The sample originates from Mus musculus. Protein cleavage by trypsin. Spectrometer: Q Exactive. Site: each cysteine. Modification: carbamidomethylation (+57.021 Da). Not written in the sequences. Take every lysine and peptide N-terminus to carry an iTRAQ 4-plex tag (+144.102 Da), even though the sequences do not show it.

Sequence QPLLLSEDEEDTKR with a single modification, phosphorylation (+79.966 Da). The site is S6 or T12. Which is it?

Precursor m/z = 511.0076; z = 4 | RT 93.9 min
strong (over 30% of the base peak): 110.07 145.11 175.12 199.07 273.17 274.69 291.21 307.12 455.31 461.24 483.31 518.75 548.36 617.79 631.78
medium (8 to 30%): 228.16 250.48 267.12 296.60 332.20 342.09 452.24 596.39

With the modification on S6 there is a fit to y3²⁺ at 274.69, y6²⁺ at 461.24 and y7²⁺ at 518.75; with it on T12 there is not. site: S6 | peptide: QPLLLS[Phospho]EDEEDTKR.

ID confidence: 0.99
Marked peaks: cleaved tag = 145.11, y1 = 175.12, b1 = 273.17, y3²⁺ = 274.69, y4²⁺ = 332.20, y6-H2O²⁺ = 452.24, a3 = 455.31, y6²⁺ = 461.24, b3 = 483.31, y7²⁺ = 518.75, y3 = 548.36, b4 = 596.39, y9-H3PO4²⁺ = 617.79